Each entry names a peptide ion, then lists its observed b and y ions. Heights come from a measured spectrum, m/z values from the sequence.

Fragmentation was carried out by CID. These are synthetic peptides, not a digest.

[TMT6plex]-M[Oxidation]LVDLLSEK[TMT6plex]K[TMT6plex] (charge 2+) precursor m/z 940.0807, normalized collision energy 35
376.2757 [16%] y(1)
377.2056 [8%] b(1)
490.2897 [8%] b(2)
531.8498 [1%] y(5)++
588.3918 [66%] y(6)++
589.3581 [8%] b(3)
645.9053 [8%] y(7)++
695.4395 [4%] y(8)++
704.3850 [53%] b(4)
733.5336 [40%] y(2)
751.9816 [14%] y(9)++
817.4691 [14%] b(5)
862.5762 [35%] y(3)
930.5532 [29%] b(6)
949.6083 [39%] y(4)
1017.5852 [6%] b(7)
1062.6923 [22%] y(5)
1146.6278 [13%] b(8)
1175.7764 [100%] y(6)
1290.8033 [32%] y(7)
1389.8717 [15%] y(8)
1502.9558 [11%] y(9)
1503.8856 [16%] b(9)

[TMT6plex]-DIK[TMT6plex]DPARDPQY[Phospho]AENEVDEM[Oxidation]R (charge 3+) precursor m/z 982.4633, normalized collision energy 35
322.1544 [1%] y(2)
345.1971 [3%] b(1)
408.2732 [2%] b(3)++
451.1969 [7%] y(3)
458.2812 [1%] b(2)
465.7867 [12%] b(4)++
514.3130 [2%] b(5)++
627.8821 [5%] b(7)++
665.2923 [2%] y(5)
676.2473 [8%] y(10)++
685.3956 [39%] b(8)++
788.8029 [2%] y(12)++
794.3349 [2%] y(6)
797.9513 [2%] b(10)++
815.5391 [4%] b(3)
846.3163 [4%] y(13)++
908.3778 [5%] y(7)
919.4661 [7%] b(11)++
924.3669 [6%] y(14)++
930.5660 [100%] b(4)
959.8855 [33%] y(15)++
1008.4119 [51%] y(16)++
1019.5060 [3%] b(13)++
1027.6188 [2%] b(5)
1037.4204 [1%] y(8)
1076.5275 [2%] b(14)++
1098.6559 [1%] b(6)
1108.4575 [3%] y(9)
1141.0487 [3%] b(15)++
1190.5830 [4%] b(16)++
1248.0964 [22%] b(17)++
1254.7571 [1%] b(7)
1301.0963 [4%] y(19)++
1312.6177 [2%] b(18)++
1351.4872 [3%] y(10)
1369.7839 [2%] b(8)
1386.1354 [2%] b(19)++
1479.5458 [2%] y(11)
1576.5985 [14%] y(12)
1691.6255 [1%] y(13)

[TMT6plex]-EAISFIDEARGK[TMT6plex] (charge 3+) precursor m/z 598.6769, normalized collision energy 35
295.2028 [1%] y(3)++
330.7213 [79%] y(4)++
359.2128 [9%] b(1)
376.2757 [8%] y(1)
395.2426 [100%] y(5)++
430.2499 [8%] b(2)
433.2972 [33%] y(2)
452.7561 [3%] y(6)++
509.2982 [2%] y(7)++
543.3340 [15%] b(3)
582.8323 [2%] y(8)++
626.3484 [14%] y(9)++
630.3660 [8%] b(4)
660.4354 [2%] y(4)
681.3668 [11%] b(10)++
682.8904 [13%] y(10)++
709.8775 [3%] b(11)++
718.4089 [34%] y(11)++
777.4344 [18%] b(5)
789.4780 [3%] y(5)
890.5185 [10%] b(6)
904.5049 [2%] y(6)
1005.5454 [41%] b(7)
1134.5880 [15%] b(8)
1205.6251 [2%] b(9)
1251.6895 [1%] y(9)

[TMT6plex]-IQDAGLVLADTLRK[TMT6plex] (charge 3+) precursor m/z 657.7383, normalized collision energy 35
266.6920 [1%] y(2)++
323.2341 [2%] y(3)++
343.2543 [16%] b(1)
373.7579 [81%] y(4)++
376.2757 [27%] y(1)
431.2714 [5%] y(5)++
466.7899 [3%] y(6)++
471.3128 [10%] b(2)
523.3320 [9%] y(7)++
532.3768 [2%] y(2)
572.8662 [9%] y(8)++
586.3398 [73%] b(3)
629.4082 [17%] y(9)++
645.4609 [8%] y(3)
693.4375 [100%] y(11)++
714.3984 [16%] b(5)
746.5086 [9%] y(4)
750.9510 [13%] y(12)++
798.4695 [20%] b(13)++
814.9803 [34%] y(13)++
827.4824 [31%] b(6)
861.5355 [5%] y(5)
926.5508 [22%] b(7)
932.5726 [8%] y(6)
1039.6349 [5%] b(8)
1045.6567 [8%] y(7)
1110.6720 [3%] b(9)
1144.7251 [3%] y(8)
1225.6990 [26%] b(10)
1326.7467 [1%] b(11)

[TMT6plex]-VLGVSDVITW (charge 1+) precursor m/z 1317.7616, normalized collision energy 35
442.3227 [6%] b(2)
499.3441 [10%] b(3)
598.4125 [17%] b(4)
685.4446 [8%] b(5)
800.4716 [99%] b(6)
899.5400 [87%] b(7)
989.5302 [2%] y(9)
1012.6240 [100%] b(8)
1113.6716 [49%] b(9)

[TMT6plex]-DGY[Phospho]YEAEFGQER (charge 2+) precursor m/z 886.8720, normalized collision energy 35
304.1616 [1%] y(2)
345.1971 [69%] b(1)
402.2186 [2%] b(2)
432.2201 [1%] y(3)
489.2416 [9%] y(4)
636.3100 [35%] y(5)
645.2483 [3%] b(3)
714.7770 [1%] y(11)++
765.3526 [9%] y(6)
808.3116 [8%] b(4)
836.3897 [25%] y(7)
937.3542 [17%] b(5)
965.4323 [4%] y(8)
1008.3913 [9%] b(6)
1128.4956 [5%] y(9)
1137.4340 [28%] b(7)
1284.5023 [7%] b(8)
1341.5238 [4%] b(9)
1371.5253 [2%] y(10)
1428.5468 [100%] y(11)
1469.5824 [3%] b(10)
1598.6250 [9%] b(11)

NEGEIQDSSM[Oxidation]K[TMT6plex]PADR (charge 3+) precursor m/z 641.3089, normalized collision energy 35
229.6215 [1%] y(4)++
244.0928 [8%] b(2)
301.1143 [2%] b(3)
408.2505 [3%] y(5)++
430.1569 [8%] b(4)
458.2358 [18%] y(4)
481.7682 [3%] y(6)++
525.2842 [5%] y(7)++
543.2409 [4%] b(5)
568.8002 [6%] y(8)++
626.3137 [16%] y(9)++
671.2995 [1%] b(6)
690.3430 [36%] y(10)++
732.8455 [14%] b(11)++
746.8850 [45%] y(11)++
786.3264 [2%] b(7)
811.4063 [10%] y(12)++
839.9170 [100%] y(13)++
874.4039 [2%] b(14)++
904.4383 [1%] y(14)++

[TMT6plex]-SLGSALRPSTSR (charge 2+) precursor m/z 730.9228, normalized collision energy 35
317.2022 [19%] b(1)
430.2863 [12%] b(2)
457.7847 [25%] b(7)++
487.3078 [19%] b(3)
547.2834 [75%] y(5)
572.8253 [6%] y(11)++
574.3398 [12%] b(4)
600.3509 [19%] b(10)++
643.8669 [100%] b(11)++
645.3769 [38%] b(5)
703.3846 [6%] y(6)
758.4610 [25%] b(6)
914.5621 [62%] b(7)
1031.5592 [6%] y(10)
1286.7266 [31%] b(11)

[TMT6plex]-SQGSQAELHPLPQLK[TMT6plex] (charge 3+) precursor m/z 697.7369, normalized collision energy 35
357.7392 [25%] y(4)++
376.2757 [13%] y(1)
414.2812 [2%] y(5)++
445.2608 [2%] b(2)
462.8076 [12%] y(6)++
489.3598 [12%] y(2)
502.2823 [2%] b(3)
531.3371 [8%] y(7)++
584.3014 [65%] b(9)++
587.8791 [10%] y(8)++
589.3143 [2%] b(4)
617.4184 [5%] y(3)
632.8278 [22%] b(10)++
652.4004 [3%] y(9)++
687.9189 [2%] y(10)++
689.3698 [33%] b(11)++
714.4711 [93%] y(4)
717.3729 [6%] b(5)
788.4100 [6%] b(6)
801.9255 [4%] b(13)++
823.9750 [2%] y(13)++
827.5552 [8%] y(5)
858.4675 [6%] b(14)++
917.4526 [39%] b(7)
924.6080 [100%] y(6)
1030.5366 [58%] b(8)
1061.6669 [3%] y(7)
1167.5956 [15%] b(9)

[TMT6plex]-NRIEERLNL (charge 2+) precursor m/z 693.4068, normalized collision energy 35
344.2131 [3%] b(1)
371.7241 [1%] b(4)++
436.2454 [3%] b(5)++
500.3142 [9%] b(2)
514.2960 [13%] b(6)++
515.3300 [29%] y(4)
570.8380 [6%] b(7)++
613.3983 [6%] b(3)
627.8594 [100%] b(8)++
644.3726 [46%] y(5)
742.4409 [49%] b(4)
773.4152 [4%] y(6)
871.4835 [16%] b(5)
886.4993 [7%] y(7)

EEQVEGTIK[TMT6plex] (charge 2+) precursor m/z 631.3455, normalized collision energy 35
259.0925 [2%] b(2)
376.2757 [100%] y(1)
387.1510 [11%] b(3)
388.7394 [1%] y(5)++
438.2736 [2%] y(6)++
486.2195 [17%] b(4)
489.3598 [45%] y(2)
502.3029 [10%] y(7)++
566.8242 [7%] y(8)++
590.4075 [23%] y(3)
615.2620 [25%] b(5)
647.4290 [59%] y(4)
672.2835 [15%] b(6)
773.3312 [21%] b(7)
776.4716 [52%] y(5)
875.5400 [15%] y(6)
886.4153 [39%] b(8)
1003.5985 [2%] y(7)

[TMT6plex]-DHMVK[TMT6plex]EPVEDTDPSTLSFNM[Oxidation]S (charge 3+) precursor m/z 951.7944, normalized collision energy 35
345.1971 [7%] b(1)
367.1282 [2%] y(3)
514.1966 [2%] y(4)
535.3151 [1%] b(5)++
599.8364 [6%] b(6)++
601.2286 [5%] y(5)
697.8970 [9%] b(8)++
712.3650 [2%] b(4)
714.3127 [4%] y(6)
762.4183 [5%] b(9)++
815.3604 [2%] y(7)
819.9317 [13%] b(10)++
870.4556 [9%] b(11)++
902.3924 [5%] y(8)
927.9691 [100%] b(12)++
976.4954 [1%] b(13)++
999.4452 [17%] y(9)
1020.0114 [4%] b(14)++
1069.6228 [1%] b(5)
1070.5353 [6%] b(15)++
1071.5092 [2%] y(17)++
1114.4722 [1%] y(10)
1127.0773 [28%] b(16)++
1170.5933 [11%] b(17)++
1198.6654 [1%] b(6)
1215.5198 [1%] y(11)
1244.1276 [6%] b(18)++
1255.0930 [2%] y(20)++
1301.1489 [11%] b(19)++

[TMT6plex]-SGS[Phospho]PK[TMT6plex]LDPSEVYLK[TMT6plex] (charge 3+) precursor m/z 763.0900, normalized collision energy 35
317.2022 [1%] b(1)
374.2237 [2%] b(2)
376.2757 [10%] y(1)
484.2867 [1%] y(6)++
489.3598 [6%] y(2)
498.2700 [3%] b(5)++
541.2220 [3%] b(3)
554.8120 [9%] b(6)++
590.3266 [1%] y(8)++
612.3255 [100%] b(7)++
652.4232 [6%] y(3)
704.3679 [2%] b(9)++
751.4915 [6%] y(4)
818.4234 [3%] b(11)++
825.4976 [5%] y(10)++
874.0239 [74%] y(11)++
880.5341 [2%] y(5)
899.9551 [4%] b(12)++
956.4971 [4%] b(13)++
957.5231 [3%] y(12)++
967.5662 [1%] y(6)
1064.6189 [75%] y(7)
1179.6459 [3%] y(8)
1292.7300 [2%] y(9)